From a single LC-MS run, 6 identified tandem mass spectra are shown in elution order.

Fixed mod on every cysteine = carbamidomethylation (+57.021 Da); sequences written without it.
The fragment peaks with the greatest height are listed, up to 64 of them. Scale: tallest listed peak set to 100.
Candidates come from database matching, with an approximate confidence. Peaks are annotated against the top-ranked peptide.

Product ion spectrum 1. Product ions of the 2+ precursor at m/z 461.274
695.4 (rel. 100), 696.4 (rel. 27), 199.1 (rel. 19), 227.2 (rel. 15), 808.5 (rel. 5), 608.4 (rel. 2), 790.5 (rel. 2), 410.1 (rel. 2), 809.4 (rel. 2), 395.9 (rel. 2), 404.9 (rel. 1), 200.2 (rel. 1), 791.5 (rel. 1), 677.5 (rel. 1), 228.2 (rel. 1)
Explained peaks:
* 199.1 = a_2
* 227.2 = b_2
* 410.1 = b_4-H2O
* 608.4 = y_5
* 695.4 = y_6
* 696.4 = y_6 isotope
* 790.5 = y_7-H2O
* 808.5 = y_7
* 809.4 = y_7 isotope
Best match: IISNFSLK
Chance of being right: 0.90
Competing matches: none
Explained intensity: 96%; Residues the ladder does not order: N4-K8

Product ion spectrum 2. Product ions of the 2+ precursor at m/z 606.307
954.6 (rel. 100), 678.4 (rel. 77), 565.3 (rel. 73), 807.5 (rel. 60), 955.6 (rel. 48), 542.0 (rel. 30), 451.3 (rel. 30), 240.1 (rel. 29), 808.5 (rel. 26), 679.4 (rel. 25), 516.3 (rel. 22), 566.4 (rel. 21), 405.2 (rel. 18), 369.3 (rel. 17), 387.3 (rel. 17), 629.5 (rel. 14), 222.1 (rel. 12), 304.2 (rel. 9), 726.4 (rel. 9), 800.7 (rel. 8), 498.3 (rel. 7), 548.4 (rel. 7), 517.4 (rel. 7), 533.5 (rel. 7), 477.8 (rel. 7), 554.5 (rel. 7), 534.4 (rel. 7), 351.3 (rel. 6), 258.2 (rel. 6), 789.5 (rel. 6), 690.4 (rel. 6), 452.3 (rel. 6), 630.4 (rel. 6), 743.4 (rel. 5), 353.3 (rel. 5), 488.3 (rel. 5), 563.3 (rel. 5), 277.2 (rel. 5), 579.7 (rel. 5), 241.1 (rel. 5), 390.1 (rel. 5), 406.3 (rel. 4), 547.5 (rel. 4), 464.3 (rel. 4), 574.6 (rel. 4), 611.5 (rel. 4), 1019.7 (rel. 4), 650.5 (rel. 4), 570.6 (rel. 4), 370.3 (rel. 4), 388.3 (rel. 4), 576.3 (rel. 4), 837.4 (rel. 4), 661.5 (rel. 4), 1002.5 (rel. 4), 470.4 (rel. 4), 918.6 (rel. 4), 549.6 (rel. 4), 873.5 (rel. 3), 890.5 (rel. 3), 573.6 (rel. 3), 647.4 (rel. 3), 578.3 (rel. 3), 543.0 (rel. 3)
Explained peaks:
* 240.1 = b_2-H2O
* 258.2 = b_2
* 304.2 = y_2
* 387.3 = b_3-H2O
* 405.2 = b_3
* 406.3 = b_3 isotope
* 451.3 = y_3
* 452.3 = y_3 isotope
* 477.8 = y_7++
* 516.3 = b_4-H2O
* 542.0 = y_8++
* 565.3 = y_4
* 566.4 = y_4 isotope
* 629.5 = b_5-H2O
* 647.4 = b_5
* 661.5 = y_5-NH3
* 678.4 = y_5
* 679.4 = y_5 isotope
* 743.4 = b_6-H2O
* 789.5 = y_6-H2O
* 807.5 = y_6
* 808.5 = y_6 isotope
* 890.5 = b_7-H2O
* 954.6 = y_7
* 955.6 = y_7 isotope
Best match: EKFELNFER
Chance of being right: 0.99
Competing matches: none
Explained intensity: 75%; Residues the ladder does not order: E8-R9

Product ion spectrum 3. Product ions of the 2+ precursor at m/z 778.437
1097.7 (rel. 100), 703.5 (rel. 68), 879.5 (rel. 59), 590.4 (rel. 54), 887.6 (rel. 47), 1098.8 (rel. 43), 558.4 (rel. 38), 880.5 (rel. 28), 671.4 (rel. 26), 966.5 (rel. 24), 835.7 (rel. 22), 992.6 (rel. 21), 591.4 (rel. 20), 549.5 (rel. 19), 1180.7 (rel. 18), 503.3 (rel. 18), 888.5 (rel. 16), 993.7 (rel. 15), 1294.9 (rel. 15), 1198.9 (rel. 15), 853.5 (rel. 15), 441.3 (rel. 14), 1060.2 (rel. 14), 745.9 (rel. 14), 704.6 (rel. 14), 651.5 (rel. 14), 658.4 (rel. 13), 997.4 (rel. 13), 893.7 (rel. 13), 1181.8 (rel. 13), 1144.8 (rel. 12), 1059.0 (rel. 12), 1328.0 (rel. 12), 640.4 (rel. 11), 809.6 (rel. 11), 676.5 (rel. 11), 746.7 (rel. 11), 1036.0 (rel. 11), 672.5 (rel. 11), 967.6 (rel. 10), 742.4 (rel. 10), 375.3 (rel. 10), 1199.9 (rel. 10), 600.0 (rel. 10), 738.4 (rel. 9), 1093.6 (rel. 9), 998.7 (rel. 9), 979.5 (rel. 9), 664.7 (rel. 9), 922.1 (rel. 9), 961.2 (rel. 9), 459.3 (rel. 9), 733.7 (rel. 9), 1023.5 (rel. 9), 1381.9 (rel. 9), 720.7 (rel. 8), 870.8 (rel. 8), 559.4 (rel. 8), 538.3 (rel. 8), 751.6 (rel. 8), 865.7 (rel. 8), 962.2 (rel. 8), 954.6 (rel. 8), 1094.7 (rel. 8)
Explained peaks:
* 375.3 = y_3
* 441.3 = b_4-H2O
* 459.3 = b_4
* 503.3 = y_4
* 538.3 = b_5-H2O
* 549.5 = y_10++
* 590.4 = y_5
* 591.4 = y_5 isotope
* 600.0 = y_11++
* 651.5 = b_6-H2O
* 664.7 = y_12++
* 703.5 = y_6
* 704.6 = y_6 isotope
* 853.5 = b_8
* 887.6 = y_8
* 888.5 = y_8 isotope
* 966.5 = b_9
* 967.6 = b_9 isotope
* 1097.7 = y_10
* 1098.8 = y_10 isotope
* 1180.7 = y_11-H2O
* 1198.9 = y_11
* 1199.9 = y_11 isotope
* 1381.9 = b_13
Best match: EVETPILALSQLSR
Chance of being right: 0.99
Competing matches: none
Explained intensity: 51%; Residues the ladder does not order: E1-V2, P5-I6, L7-A8, L12-S13

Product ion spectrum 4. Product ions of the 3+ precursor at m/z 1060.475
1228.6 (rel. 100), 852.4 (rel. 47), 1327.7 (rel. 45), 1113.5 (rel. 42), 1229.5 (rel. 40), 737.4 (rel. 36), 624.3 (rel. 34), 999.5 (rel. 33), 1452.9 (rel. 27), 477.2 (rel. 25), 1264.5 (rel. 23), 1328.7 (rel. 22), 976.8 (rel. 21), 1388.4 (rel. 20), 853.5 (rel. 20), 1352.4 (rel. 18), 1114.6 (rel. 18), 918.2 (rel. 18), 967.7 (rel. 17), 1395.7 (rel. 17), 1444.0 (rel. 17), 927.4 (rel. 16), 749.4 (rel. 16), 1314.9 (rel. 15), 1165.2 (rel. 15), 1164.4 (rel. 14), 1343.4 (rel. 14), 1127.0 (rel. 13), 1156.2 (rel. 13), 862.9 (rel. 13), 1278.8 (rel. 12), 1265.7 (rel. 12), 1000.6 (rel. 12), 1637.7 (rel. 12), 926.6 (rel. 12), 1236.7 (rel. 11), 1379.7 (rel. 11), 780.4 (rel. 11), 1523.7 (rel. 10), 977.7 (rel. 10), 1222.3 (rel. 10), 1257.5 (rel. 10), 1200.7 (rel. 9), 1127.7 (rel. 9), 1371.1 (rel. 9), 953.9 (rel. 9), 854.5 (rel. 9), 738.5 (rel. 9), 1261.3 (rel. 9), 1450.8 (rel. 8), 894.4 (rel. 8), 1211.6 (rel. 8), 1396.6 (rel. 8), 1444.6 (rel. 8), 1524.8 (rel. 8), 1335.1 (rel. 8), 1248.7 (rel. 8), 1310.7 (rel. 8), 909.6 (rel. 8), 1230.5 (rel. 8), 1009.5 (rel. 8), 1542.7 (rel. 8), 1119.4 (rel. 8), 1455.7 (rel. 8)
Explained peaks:
* 477.2 = y_4
* 624.3 = y_5
* 737.4 = y_6
* 738.5 = y_6 isotope
* 780.4 = b_6
* 852.4 = y_7
* 853.5 = y_7 isotope
* 862.9 = b_14++
* 927.4 = b_7
* 976.8 = b_16++
* 999.5 = y_8
* 1000.6 = y_8 isotope
* 1113.5 = y_9
* 1114.6 = y_9 isotope
* 1127.0 = y_19++
* 1164.4 = b_19++
* 1200.7 = y_20++
* 1211.6 = y_10-NH3
* 1222.3 = b_20++
* 1228.6 = y_10
* 1229.5 = y_10 isotope
* 1257.5 = y_21++
* 1278.8 = b_21++
* 1310.7 = y_11-NH3
* 1314.9 = y_22++
* 1327.7 = y_11
* 1328.7 = y_11 isotope
* 1352.4 = b_22++
* 1388.4 = y_23++
* 1395.7 = b_11 or b_23++
* 1452.9 = y_24++
* 1455.7 = y_12
* 1523.7 = b_12
* 1524.8 = b_12 isotope
* 1542.7 = y_13
* 1637.7 = b_13
Best match: FQEFDLFSHEDQNSQVDNFDLFSSQR
Chance of being right: 0.99
Competing matches: none
Explained intensity: 71%; Residues the ladder does not order: F1-Q2, S8-Q12, S23-R26

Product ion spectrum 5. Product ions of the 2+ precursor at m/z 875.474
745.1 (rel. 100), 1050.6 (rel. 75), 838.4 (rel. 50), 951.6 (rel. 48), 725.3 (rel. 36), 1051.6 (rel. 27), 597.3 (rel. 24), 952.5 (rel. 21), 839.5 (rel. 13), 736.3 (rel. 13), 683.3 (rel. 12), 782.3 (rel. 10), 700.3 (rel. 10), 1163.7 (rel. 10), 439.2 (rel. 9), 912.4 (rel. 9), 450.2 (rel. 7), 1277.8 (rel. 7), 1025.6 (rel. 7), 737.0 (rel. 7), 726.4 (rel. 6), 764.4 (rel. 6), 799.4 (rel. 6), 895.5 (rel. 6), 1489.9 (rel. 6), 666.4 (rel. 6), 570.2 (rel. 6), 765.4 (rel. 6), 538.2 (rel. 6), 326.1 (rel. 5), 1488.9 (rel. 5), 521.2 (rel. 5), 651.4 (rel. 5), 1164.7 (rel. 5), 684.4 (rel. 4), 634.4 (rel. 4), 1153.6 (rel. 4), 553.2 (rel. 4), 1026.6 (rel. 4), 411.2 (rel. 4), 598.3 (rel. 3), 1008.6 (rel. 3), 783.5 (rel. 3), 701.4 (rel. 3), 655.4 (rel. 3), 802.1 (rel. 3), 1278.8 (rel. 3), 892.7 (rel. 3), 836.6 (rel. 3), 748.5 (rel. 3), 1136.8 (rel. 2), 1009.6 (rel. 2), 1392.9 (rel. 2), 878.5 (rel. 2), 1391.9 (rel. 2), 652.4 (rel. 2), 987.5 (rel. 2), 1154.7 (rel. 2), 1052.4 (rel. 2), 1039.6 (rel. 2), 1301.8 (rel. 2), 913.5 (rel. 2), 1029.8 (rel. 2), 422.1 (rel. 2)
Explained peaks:
* 450.2 = y_3
* 570.2 = b_5-NH3
* 597.3 = y_4
* 598.3 = y_4 isotope
* 683.3 = b_6-NH3
* 684.4 = b_6-NH3 isotope
* 700.3 = b_6
* 701.4 = b_6 isotope
* 725.3 = y_5
* 726.4 = y_5 isotope
* 745.1 = y_12++
* 782.3 = b_7-NH3
* 783.5 = b_7-NH3 isotope
* 799.4 = b_7
* 802.1 = y_13++
* 838.4 = y_6
* 839.5 = y_6 isotope
* 895.5 = b_8-NH3
* 912.4 = b_8
* 913.5 = b_8 isotope
* 951.6 = y_7
* 952.5 = y_7 isotope
* 1008.6 = b_9-NH3
* 1009.6 = b_9-NH3 isotope
* 1025.6 = b_9
* 1026.6 = b_9 isotope
* 1050.6 = y_8
* 1051.6 = y_8 isotope
* 1153.6 = b_10
* 1154.7 = b_10 isotope
* 1163.7 = y_9
* 1164.7 = y_9 isotope
* 1277.8 = y_10
* 1278.8 = y_10 isotope
* 1391.9 = y_11
* 1392.9 = y_11 isotope
* 1488.9 = y_12
Best match: FNPNNIVILQFFQR
Chance of being right: 0.99
Competing matches: none
Explained intensity: 83%; Residues the ladder does not order: F12-R14

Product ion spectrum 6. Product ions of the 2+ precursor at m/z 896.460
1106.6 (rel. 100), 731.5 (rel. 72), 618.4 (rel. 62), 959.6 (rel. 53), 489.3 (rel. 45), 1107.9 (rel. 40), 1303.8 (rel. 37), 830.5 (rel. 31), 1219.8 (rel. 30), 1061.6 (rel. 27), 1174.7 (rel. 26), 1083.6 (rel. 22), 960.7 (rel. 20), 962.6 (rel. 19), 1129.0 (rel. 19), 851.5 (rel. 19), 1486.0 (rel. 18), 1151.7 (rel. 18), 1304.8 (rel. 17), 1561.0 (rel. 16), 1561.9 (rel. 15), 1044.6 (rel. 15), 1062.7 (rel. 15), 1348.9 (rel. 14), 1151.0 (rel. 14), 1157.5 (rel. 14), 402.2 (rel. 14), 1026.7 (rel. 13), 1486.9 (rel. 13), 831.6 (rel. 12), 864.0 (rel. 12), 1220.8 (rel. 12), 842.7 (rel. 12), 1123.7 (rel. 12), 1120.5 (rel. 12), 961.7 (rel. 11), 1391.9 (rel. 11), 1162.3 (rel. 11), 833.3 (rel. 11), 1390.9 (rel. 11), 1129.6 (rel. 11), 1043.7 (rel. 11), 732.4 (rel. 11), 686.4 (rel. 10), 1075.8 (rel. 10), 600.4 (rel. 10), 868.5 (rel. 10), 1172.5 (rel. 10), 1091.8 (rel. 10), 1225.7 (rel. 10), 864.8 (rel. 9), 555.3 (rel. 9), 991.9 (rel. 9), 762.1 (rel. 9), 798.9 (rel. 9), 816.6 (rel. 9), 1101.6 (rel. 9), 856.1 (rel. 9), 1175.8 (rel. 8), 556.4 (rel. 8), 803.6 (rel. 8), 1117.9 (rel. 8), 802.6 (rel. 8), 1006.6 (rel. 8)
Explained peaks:
* 402.2 = y_4
* 489.3 = y_5
* 555.3 = b_5-H2O
* 600.4 = y_6-H2O
* 618.4 = y_6
* 686.4 = b_6
* 731.5 = y_7
* 732.4 = y_7 isotope
* 816.6 = b_7-NH3
* 830.5 = y_8
* 831.6 = y_8 isotope
* 959.6 = y_9
* 960.7 = y_9 isotope
* 962.6 = b_8
* 1044.6 = b_9-NH3
* 1061.6 = b_9
* 1062.7 = b_9 isotope
* 1106.6 = y_10
* 1174.7 = b_10
* 1175.8 = b_10 isotope
* 1219.8 = y_11
* 1220.8 = y_11 isotope
* 1303.8 = b_11
* 1304.8 = b_11 isotope
* 1348.9 = y_12
* 1390.9 = b_12
* 1391.9 = b_12 isotope
* 1561.0 = b_14
* 1561.9 = b_14 isotope
Best match: SNELEIFEVIESIGGR
Chance of being right: 0.99
Competing matches: none
Explained intensity: 63%; Residues the ladder does not order: S1-L4, I13-G14, G15-R16

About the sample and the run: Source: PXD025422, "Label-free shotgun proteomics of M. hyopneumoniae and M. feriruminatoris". Organisms in this study: Mesomycoplasma hyopneumoniae 232 and Mycoplasma feriruminatoris. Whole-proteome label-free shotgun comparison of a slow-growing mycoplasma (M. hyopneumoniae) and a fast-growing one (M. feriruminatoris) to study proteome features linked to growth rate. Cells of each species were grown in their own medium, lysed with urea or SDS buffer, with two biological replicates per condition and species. Sample details: strain: 232; material: cells; medium: Hayflick medium without glucose with 0.5% sodium pyruvate; time: 48 h growth. Cleavage enzyme: trypsin. Precursors were fragmented using CID; instrument: LTQ Orbitrap Velos. Fragments were measured at unit resolution, so match them within 0.5 m/z.